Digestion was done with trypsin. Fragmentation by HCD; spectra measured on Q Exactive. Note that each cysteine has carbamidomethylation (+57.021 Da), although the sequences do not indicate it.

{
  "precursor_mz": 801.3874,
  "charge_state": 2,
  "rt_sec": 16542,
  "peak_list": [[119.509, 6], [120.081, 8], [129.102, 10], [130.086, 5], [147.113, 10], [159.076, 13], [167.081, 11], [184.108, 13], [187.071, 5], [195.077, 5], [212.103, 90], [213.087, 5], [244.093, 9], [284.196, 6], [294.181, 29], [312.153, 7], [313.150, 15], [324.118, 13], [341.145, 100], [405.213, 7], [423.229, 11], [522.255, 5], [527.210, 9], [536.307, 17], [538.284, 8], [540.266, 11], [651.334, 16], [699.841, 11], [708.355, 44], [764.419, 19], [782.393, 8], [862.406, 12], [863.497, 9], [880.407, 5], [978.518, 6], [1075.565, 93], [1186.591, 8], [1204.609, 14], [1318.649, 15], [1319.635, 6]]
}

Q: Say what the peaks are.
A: y1 147.113, y2 294.181, y4 536.307, y5 651.334, y6 764.419, y8 978.518, y9 1075.565, y9^2 538.284, y10 1204.609, y11 1318.649, y12^2 708.355, b2 187.071, b5 527.210, y1-H2O 129.102, y1-NH3 130.086, y3-H2O 405.213, y10-H2O 1186.591, y12-NH3^2 699.841, a2 159.076, int PN-CO 184.108, int PN 212.103, int PD 213.087, int NE 244.093, int PDV 312.153, int PNE 341.145, int PDVLD 540.266, Imm-F 120.081

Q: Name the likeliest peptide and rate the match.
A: DAPNEPDVLDIEFK - 0.99

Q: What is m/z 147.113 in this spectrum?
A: The m/z 147.113 peak is y1, meaning the last residue (K), charge 1+.

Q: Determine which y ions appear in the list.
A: y1, y2, y4, y5, y6, y8, y9, y10, y11 and y12.

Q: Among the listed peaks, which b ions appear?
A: b2 and b5.